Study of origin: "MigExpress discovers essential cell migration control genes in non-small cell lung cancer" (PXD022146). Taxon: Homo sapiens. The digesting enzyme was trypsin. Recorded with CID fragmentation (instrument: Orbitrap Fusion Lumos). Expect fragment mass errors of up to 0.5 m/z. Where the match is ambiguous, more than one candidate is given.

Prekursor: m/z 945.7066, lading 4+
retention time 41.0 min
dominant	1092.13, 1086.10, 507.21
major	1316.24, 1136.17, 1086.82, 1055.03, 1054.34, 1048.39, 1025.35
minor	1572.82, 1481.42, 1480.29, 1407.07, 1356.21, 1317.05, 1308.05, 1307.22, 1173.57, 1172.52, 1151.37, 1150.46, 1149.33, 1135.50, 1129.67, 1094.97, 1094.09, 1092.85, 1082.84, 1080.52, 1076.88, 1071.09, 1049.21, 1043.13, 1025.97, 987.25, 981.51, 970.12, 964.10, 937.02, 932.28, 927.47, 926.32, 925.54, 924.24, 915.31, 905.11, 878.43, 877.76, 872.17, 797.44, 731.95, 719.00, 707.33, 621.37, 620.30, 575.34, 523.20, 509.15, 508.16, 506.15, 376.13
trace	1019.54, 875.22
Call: FRC(cam)PEALFQPSFLGM(ox)ESC(cam)GIHETTFNSIMK(tmt) (prob. 90%)
PTMs: carbamidomethylation on C3, oxidation on M15, carbamidomethylation on C18 and a TMT 6/10/11-plex tag on K30; Chemical formula: C164[13C]4H256N41[15N]O49S4; Mass error: +4.1 ppm; Explained intensity: 38%; Bond coverage: 11 of 29; Neutral mass: 3778.797 Da
Assigned peaks:
ion	m/z
b28+++	1092.13
y2	507.21
b27+++	1054.34
y21++	1316.24
y21+++	877.76
y2 isotope	508.16
y18++	1150.46
b9	1149.33
b13++	797.44
y3	620.30
y4	707.33
y1	376.13
b20++	1172.52
y14++	927.47
b25++	1480.29
y10++	719.00
b9++	575.34
b16++	964.10
y21-H2O++	1307.22
b23++	1356.21
y3 isotope	621.37